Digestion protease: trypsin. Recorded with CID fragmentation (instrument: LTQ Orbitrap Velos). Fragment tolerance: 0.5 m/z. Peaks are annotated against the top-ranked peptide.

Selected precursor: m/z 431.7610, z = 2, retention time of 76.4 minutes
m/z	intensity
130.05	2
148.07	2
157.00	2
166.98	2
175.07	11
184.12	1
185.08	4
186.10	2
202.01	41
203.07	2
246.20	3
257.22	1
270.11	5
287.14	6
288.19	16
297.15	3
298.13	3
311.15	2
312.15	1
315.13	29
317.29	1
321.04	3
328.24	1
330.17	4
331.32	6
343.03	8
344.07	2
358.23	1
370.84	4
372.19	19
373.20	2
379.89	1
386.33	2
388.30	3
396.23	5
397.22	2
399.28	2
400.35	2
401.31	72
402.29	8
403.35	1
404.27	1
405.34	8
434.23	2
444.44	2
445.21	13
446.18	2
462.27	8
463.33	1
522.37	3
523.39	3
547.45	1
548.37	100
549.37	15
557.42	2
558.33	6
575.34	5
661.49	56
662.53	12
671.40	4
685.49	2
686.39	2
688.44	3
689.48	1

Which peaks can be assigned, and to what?
175.07 y1; 288.19 y2; 401.31 y3; 548.37 y4; 661.49 y5; 331.32 y5++; 388.30 y6++; 202.01 b2; 315.13 b3; 462.27 b4; 575.34 b5; 688.44 b6; 185.08 b2-NH3; 297.15 b3-H2O; 445.21 b4-NH3; 558.33 b5-NH3; 671.40 b6-NH3; 287.14 a3; 402.29 y3 13C; 446.18 b4-NH3 13C; 463.33 b4 13C; 549.37 y4 13C; 662.53 y5 13C; 689.48 b6 13C

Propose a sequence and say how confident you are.
SNLFLLR
Estimated probability: 99%

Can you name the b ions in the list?
b2, b3, b4, b5 and b6.